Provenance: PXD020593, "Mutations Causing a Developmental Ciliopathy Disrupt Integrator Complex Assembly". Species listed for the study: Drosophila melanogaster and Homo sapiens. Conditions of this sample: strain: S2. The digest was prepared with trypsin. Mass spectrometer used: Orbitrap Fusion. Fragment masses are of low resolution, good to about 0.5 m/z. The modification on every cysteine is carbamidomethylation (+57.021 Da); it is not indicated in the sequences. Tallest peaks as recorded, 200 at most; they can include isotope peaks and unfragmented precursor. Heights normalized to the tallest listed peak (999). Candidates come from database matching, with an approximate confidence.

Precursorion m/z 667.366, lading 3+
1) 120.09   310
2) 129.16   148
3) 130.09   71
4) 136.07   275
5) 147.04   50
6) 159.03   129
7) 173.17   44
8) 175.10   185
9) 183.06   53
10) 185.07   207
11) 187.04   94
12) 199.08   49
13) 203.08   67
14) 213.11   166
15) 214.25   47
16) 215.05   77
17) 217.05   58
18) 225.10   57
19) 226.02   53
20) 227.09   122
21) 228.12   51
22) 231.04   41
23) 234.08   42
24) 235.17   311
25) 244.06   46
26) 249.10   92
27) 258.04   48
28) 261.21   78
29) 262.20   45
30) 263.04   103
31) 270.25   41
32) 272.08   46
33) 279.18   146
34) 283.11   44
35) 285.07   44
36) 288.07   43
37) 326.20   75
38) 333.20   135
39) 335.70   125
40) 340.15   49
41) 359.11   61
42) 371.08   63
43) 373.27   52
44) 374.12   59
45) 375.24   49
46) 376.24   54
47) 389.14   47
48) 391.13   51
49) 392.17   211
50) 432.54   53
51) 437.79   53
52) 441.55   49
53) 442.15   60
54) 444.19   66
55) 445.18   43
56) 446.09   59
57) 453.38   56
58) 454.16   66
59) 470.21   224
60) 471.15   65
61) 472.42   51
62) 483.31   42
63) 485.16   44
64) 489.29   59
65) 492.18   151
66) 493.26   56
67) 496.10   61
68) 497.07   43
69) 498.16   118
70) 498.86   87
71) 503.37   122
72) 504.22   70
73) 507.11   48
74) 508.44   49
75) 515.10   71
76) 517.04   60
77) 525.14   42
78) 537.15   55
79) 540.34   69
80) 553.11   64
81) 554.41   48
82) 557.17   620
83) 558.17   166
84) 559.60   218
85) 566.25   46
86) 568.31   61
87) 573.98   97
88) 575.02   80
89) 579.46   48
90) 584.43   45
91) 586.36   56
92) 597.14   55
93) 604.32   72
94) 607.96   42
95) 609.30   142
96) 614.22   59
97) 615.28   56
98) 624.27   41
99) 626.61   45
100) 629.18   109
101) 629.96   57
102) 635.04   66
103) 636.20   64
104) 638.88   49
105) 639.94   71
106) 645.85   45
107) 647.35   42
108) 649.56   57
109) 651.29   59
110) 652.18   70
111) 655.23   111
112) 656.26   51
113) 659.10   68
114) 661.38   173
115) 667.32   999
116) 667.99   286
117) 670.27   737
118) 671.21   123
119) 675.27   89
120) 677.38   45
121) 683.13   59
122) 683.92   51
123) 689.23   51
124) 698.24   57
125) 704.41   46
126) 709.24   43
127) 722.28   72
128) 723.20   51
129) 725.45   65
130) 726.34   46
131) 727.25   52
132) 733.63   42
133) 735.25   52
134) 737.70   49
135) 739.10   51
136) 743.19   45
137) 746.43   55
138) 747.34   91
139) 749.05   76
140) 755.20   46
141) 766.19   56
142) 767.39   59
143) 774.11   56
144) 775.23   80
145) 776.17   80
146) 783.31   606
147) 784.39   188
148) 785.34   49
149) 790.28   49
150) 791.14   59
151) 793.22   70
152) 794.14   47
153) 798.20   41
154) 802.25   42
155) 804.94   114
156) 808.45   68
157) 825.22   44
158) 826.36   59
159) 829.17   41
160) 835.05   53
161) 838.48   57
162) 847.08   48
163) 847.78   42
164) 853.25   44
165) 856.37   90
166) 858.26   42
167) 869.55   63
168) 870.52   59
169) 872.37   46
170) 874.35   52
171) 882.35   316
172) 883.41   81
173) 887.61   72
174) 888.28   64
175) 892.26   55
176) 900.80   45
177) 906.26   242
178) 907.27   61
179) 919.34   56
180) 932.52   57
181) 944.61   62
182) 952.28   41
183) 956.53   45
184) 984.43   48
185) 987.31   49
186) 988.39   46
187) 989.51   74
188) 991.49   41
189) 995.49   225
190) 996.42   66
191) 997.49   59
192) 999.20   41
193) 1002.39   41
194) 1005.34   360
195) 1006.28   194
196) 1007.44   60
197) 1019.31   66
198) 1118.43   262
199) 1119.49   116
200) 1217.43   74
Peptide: DFEDKSALVLVILSHGTR
Confidence: 99%
PTMs: none | Formula: C89H146N24O28 | Cleavages seen: 14 of 17 | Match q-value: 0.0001 | Protein: DREAM (Strica, Q7KHK9) | Protein positions: 373-390 | Taxon: Drosophila melanogaster | Order taken from the database: D1-F2, K5-S6, G16-T17
Identified fragments:
imm F 120.09
y1 175.10
y2-H2O 258.04
b2 263.04
y5^2 279.18
y3 333.20
y6^2 335.70
y7^2 or b3 392.17
y4 470.21
y4+i 471.15
y9^2 498.16
b9^2 503.37
b4 507.11
y5 557.17
y5+i 558.17
b10^2 559.60
y11^2 604.32
b11^2 or b17^3 609.30
y12^2 639.94
parent-H2O^3 661.38
y6 670.27
y6+i 671.21
y14^2 747.34
b7-H2O 775.23
b7-NH3 776.17
y7 783.31
y7+i 784.39
b7 793.22
y15^2 804.94
y16^2 869.55
y8 882.35
y8+i 883.41
b8-H2O 888.28
b8 906.26
b8+i 907.27
y9 995.49
y9+i 996.42
b9 1005.34
b9+i 1006.28
b10 1118.43
b10+i 1119.49